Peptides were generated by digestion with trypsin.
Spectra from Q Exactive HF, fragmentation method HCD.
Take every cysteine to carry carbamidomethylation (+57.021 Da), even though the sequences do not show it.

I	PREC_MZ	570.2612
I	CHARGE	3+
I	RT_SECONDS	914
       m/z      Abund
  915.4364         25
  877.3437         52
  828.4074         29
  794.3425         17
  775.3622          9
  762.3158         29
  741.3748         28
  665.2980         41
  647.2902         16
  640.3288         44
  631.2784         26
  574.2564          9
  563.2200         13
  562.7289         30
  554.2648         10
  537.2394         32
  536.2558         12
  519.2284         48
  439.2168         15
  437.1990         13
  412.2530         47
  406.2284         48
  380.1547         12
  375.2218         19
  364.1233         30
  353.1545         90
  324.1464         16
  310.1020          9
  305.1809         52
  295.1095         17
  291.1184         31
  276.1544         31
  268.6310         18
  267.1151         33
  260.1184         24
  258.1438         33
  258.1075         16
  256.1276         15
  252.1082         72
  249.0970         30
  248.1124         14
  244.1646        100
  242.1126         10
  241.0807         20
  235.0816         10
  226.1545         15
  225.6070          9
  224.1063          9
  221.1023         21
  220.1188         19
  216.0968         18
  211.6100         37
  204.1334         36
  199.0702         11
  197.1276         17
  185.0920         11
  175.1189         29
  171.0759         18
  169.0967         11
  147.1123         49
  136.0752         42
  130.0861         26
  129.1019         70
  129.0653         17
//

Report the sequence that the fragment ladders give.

At charge 3+, a precursor m/z of 570.2612 gives a neutral mass of 1707.762 Da.

y ions: C-terminus first, starting mass water plus a proton (19.018):
y1 147.1123: +128.0945 = K
y2 204.1334: +57.0211 = G
y3 305.1809: +101.0475 = T
y4 406.2284: +101.0475 = T
y6 640.3288: +234.1004 = a mass that would fit A + Y, or F + S, or H + P
y7 741.3748: +101.0460 = T
y8 828.4074: +87.0326 = S
y9 915.4364: +87.0290 = S
Last y -> MH+ (whole peptide): 793.33 = an unresolved gap

b series (read from the N-terminus; start 1.007, a proton):
b2 252.1082: +251.1009 = a mass that would fit H + N
b3 353.1545: +101.0463 = T
b5 537.2394: +184.0849 = a mass that would fit P + S
b6 665.2980: +128.0586 = Q
b7 794.3425: +129.0445 = E

Partial sequence: (251.1009 Da)T(184.0849 Da)QESST(234.1004 Da)TTGK.

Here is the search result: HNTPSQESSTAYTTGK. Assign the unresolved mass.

HN accounts for the 251.1009 gap (calc. 251.102).
PS accounts for the 184.0849 gap (calc. 184.085).
AY accounts for the 234.1004 gap (calc. 234.100).
Whole peptide: calculated 1707.770 Da, measured 1707.762.

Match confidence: firm, 99%
Matched peaks: y1-H2O at 129.1019, y1-NH3 at 130.0861, Imm-Y at 136.0752, y1 at 147.1123, PS internal at 185.0920, y2 at 204.1334, NT internal at 216.0968, b4^2+ at 225.6070, b2-NH3 at 235.0816, b2 at 252.1082, QE internal at 258.1075, b5-H2O^2+ at 260.1184, y3 at 305.1809, b6-H2O^2+ at 324.1464, b3 at 353.1545, y4 at 406.2284, TAYT internal at 437.1990, b5-H2O at 519.2284, b5 at 537.2394, y6 at 640.3288, b6-H2O at 647.2902, b6 at 665.2980, y7 at 741.3748, b7 at 794.3425, y8 at 828.4074, y9 at 915.4364